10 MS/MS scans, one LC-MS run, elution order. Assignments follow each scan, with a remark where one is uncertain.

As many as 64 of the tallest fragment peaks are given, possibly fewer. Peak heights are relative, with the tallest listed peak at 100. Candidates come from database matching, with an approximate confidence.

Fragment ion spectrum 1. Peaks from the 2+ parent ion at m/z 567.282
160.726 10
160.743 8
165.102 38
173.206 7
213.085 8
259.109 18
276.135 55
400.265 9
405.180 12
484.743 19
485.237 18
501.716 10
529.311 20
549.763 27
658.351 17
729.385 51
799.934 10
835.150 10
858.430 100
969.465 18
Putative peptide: FQEAEERPK
Estimated probability: 99%
PTMs: none; Calculated monoisotopic mass: 1132.5513 Da; Intensity explained: 72%; Bonds covered: 5 of 8; Organism: Homo sapiens
Labelled peaks:
160.726 10 ?
160.743 8 ?
165.102 38 ?
173.206 7 ?
213.085 8 ?
259.109 18 b2-NH3
276.135 55 b2
400.265 9 y3
405.180 12 b3
484.743 19 y8-H2O^2
485.237 18 y8-NH3^2
501.716 10 ?
529.311 20 y4
549.763 27 ?
658.351 17 y5
729.385 51 y6
799.934 10 ?
835.150 10 ?
858.430 100 y7
969.465 18 y8-NH3

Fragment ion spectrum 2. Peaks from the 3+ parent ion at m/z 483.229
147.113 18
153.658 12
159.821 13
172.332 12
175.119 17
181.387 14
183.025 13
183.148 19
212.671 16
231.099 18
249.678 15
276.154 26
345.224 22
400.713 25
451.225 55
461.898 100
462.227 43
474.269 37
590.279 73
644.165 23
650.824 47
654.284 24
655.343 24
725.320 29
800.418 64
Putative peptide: M[+15.9949]GGEEKPIGAGEEK
Estimated probability: 90%
PTMs: oxidation on M1; Calculated monoisotopic mass: 1446.6661 Da; Intensity explained: 46%; Bonds covered: 5 of 13; Organism: Homo sapiens
Labelled peaks:
147.113 18 y1
153.658 12 ?
159.821 13 ?
172.332 12 ?
175.119 17 ?
181.387 14 ?
183.025 13 ?
183.148 19 ?
212.671 16 ?
231.099 18 ?
249.678 15 ?
276.154 26 y2
345.224 22 ?
400.713 25 y8^2
451.225 55 ?
461.898 100 p-CH4SO^3
462.227 43 ?
474.269 37 ?
590.279 73 y6
644.165 23 ?
650.824 47 y13^2
654.284 24 ?
655.343 24 ?
725.320 29 ?
800.418 64 y8

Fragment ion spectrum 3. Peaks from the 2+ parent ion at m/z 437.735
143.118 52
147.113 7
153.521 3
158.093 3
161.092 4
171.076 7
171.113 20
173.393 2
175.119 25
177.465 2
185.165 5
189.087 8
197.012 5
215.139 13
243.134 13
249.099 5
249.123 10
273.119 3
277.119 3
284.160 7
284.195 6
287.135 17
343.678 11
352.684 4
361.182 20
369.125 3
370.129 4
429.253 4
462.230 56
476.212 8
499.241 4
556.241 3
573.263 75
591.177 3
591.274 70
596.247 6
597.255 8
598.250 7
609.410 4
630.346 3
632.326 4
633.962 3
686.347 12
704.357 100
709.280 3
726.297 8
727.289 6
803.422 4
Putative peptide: AVIETADR
Estimated probability: 99%
PTMs: none; Calculated monoisotopic mass: 873.4556 Da; Intensity explained: 77%; Bonds covered: 6 of 7; Organism: Homo sapiens
Labelled peaks:
143.118 52 a2
147.113 7 ?
153.521 3 ?
158.093 3 y1-NH3
161.092 4 ?
171.076 7 ?
171.113 20 b2
173.393 2 ?
175.119 25 y1
177.465 2 ?
185.165 5 ?
189.087 8 ?
197.012 5 ?
215.139 13 int(IE-CO)
243.134 13 int(IE)
249.099 5 ?
249.123 10 ?
273.119 3 y2-NH3
277.119 3 ?
284.160 7 ?
284.195 6 b3
287.135 17 y5-H2O^2
343.678 11 y6-H2O^2
352.684 4 y6^2
361.182 20 y3
369.125 3 ?
370.129 4 ?
429.253 4 ?
462.230 56 y4
476.212 8 ?
499.241 4 ?
556.241 3 ?
573.263 75 y5-H2O
591.177 3 ?
591.274 70 y5
596.247 6 ?
597.255 8 ?
598.250 7 ?
609.410 4 ?
630.346 3 ?
632.326 4 ?
633.962 3 ?
686.347 12 y6-H2O
704.357 100 y6
709.280 3 ?
726.297 8 ?
727.289 6 ?
803.422 4 y7

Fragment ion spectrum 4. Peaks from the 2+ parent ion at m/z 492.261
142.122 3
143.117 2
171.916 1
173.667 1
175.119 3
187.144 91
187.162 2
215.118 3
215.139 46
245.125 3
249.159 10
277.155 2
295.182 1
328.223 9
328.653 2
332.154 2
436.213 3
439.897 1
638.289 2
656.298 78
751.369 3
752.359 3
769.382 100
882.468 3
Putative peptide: TIIDQHEK
Estimated probability: 90%
PTMs: none; Calculated monoisotopic mass: 982.5084 Da; Intensity explained: 90%; Bonds covered: 3 of 7; Organism: Homo sapiens
Labelled peaks:
142.122 3 ?
143.117 2 ?
171.916 1 ?
173.667 1 ?
175.119 3 ?
187.144 91 a2
187.162 2 ?
215.118 3 ?
215.139 46 b2
245.125 3 ?
249.159 10 ?
277.155 2 ?
295.182 1 ?
328.223 9 b3
328.653 2 y5^2
332.154 2 ?
436.213 3 ?
439.897 1 ?
638.289 2 y5-H2O
656.298 78 y5
751.369 3 y6-H2O
752.359 3 y6-NH3
769.382 100 y6
882.468 3 y7

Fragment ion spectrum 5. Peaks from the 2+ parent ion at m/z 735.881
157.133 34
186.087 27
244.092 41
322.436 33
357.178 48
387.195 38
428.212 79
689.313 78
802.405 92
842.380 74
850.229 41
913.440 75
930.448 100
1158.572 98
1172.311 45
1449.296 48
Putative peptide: ALQDLQLDQGNQK
Estimated probability: 90%
PTMs: none; Calculated monoisotopic mass: 1469.7474 Da; Intensity explained: 71%; Bonds covered: 5 of 12; Organism: Homo sapiens
Labelled peaks:
157.133 34 a2
186.087 27 int(QG)
244.092 41 int(QD)
322.436 33 ?
357.178 48 int(LQD)
387.195 38 ?
428.212 79 b4
689.313 78 y6
802.405 92 y7
842.380 74 ?
850.229 41 ?
913.440 75 y8-NH3
930.448 100 y8
1158.572 98 y10
1172.311 45 ?
1449.296 48 ?

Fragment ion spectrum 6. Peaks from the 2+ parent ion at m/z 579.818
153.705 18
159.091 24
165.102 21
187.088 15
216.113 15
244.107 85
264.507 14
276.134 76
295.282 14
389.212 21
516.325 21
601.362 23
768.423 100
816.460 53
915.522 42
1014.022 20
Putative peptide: GWVNTLVGGQK
Estimated probability: 90%
PTMs: none; Calculated monoisotopic mass: 1157.6193 Da; Intensity explained: 47%; Bonds covered: 4 of 10; Organism: Homo sapiens
Labelled peaks:
153.705 18 ?
159.091 24 immonium W
165.102 21 ?
187.088 15 ?
216.113 15 a2
244.107 85 b2
264.507 14 ?
276.134 76 ?
295.282 14 ?
389.212 21 y4
516.325 21 ?
601.362 23 y6
768.423 100 ?
816.460 53 y8
915.522 42 y9
1014.022 20 ?

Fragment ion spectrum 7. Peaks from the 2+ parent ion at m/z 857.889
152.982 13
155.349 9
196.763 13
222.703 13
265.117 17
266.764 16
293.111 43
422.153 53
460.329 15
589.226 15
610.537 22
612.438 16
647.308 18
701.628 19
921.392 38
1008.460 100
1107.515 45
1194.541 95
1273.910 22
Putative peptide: YEEVSVSGFEEFHR
Estimated probability: 90%
PTMs: none; Calculated monoisotopic mass: 1713.7635 Da; Intensity explained: 64%; Bonds covered: 5 of 13; Organism: Homo sapiens
Labelled peaks:
152.982 13 ?
155.349 9 ?
196.763 13 ?
222.703 13 ?
265.117 17 a2
266.764 16 ?
293.111 43 b2
422.153 53 b3
460.329 15 ?
589.226 15 ?
610.537 22 ?
612.438 16 ?
647.308 18 y11^2
701.628 19 ?
921.392 38 ?
1008.460 100 y8
1107.515 45 y9
1194.541 95 y10
1273.910 22 ?

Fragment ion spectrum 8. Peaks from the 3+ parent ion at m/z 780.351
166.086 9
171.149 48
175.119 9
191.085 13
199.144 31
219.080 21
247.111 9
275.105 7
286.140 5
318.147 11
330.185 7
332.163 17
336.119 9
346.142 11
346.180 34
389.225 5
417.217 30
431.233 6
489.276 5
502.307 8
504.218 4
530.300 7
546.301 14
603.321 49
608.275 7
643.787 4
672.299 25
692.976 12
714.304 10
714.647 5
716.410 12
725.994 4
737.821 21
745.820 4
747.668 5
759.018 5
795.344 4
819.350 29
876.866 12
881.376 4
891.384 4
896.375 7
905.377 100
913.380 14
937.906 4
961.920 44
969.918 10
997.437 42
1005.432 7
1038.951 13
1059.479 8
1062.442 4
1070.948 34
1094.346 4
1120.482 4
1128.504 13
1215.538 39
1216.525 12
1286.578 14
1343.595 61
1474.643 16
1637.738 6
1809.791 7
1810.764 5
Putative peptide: LMTEKADAEENLEDAM[+15.9949]EEVR
Estimated probability: 60%
Labelled peaks:
166.086 9 ?
171.149 48 ?
175.119 9 y1
191.085 13 ?
199.144 31 ?
219.080 21 ?
247.111 9 ?
275.105 7 ?
286.140 5 ?
318.147 11 ?
330.185 7 ?
332.163 17 ?
336.119 9 ?
346.142 11 ?
346.180 34 b3
389.225 5 ?
417.217 30 ?
431.233 6 ?
489.276 5 ?
502.307 8 ?
504.218 4 ?
530.300 7 ?
546.301 14 ?
603.321 49 b5
608.275 7 ?
643.787 4 ?
672.299 25 ?
692.976 12 ?
714.304 10 ?
714.647 5 ?
716.410 12 ?
725.994 4 ?
737.821 21 ?
745.820 4 ?
747.668 5 ?
759.018 5 p-CH4SO^3
795.344 4 ?
819.350 29 ?
876.866 12 ?
881.376 4 ?
891.384 4 ?
896.375 7 ?
905.377 100 ?
913.380 14 ?
937.906 4 ?
961.920 44 ?
969.918 10 ?
997.437 42 y17^2
1005.432 7 ?
1038.951 13 y18-H2O^2
1059.479 8 ?
1062.442 4 ?
1070.948 34 ?
1094.346 4 ?
1120.482 4 ?
1128.504 13 ?
1215.538 39 ?
1216.525 12 ?
1286.578 14 y11-CH4SO
1343.595 61 ?
1474.643 16 ?
1637.738 6 ?
1809.791 7 ?
1810.764 5 ?

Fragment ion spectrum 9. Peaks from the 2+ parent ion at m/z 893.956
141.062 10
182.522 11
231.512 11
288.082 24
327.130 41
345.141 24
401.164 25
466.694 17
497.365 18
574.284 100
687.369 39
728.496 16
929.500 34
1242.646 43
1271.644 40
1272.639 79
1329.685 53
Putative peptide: ESQISAEIELLPTNDK
Estimated probability: 90%
PTMs: none; Calculated monoisotopic mass: 1785.8996 Da; Intensity explained: 57%; Bonds covered: 6 of 15; Organism: Homo sapiens
Labelled peaks:
141.062 10 ?
182.522 11 ?
231.512 11 ?
288.082 24 ?
327.130 41 b3-H2O
345.141 24 b3
401.164 25 ?
466.694 17 ?
497.365 18 ?
574.284 100 y5
687.369 39 y6
728.496 16 ?
929.500 34 y8
1242.646 43 y11
1271.644 40 ?
1272.639 79 ?
1329.685 53 y12

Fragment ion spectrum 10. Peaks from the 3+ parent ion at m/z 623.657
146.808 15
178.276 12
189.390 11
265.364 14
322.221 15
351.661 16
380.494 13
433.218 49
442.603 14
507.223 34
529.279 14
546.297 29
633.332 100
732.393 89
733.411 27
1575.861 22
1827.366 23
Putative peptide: AGLEPFFDFIVSINGSR
Estimated probability: 90%
PTMs: none; Calculated monoisotopic mass: 1867.9468 Da; Intensity explained: 64%; Bonds covered: 4 of 16; Organism: Homo sapiens
Labelled peaks:
146.808 15 ?
178.276 12 ?
189.390 11 ?
265.364 14 ?
322.221 15 ?
351.661 16 ?
380.494 13 ?
433.218 49 y4
442.603 14 ?
507.223 34 int(PFFD)
529.279 14 y5-NH3
546.297 29 y5
633.332 100 y6
732.393 89 y7
733.411 27 ?
1575.861 22 ?
1827.366 23 ?

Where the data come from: The sample comes from Homo sapiens. Experimental condition: strain: HEK293T; material: cells (anti-FLAG pull-down from lysate); treatment: bait EIF4A1-FLAG canonical (full-length). Digestion protease: trypsin. Mass spectrometer: Q Exactive HF. Fragmentation method: HCD.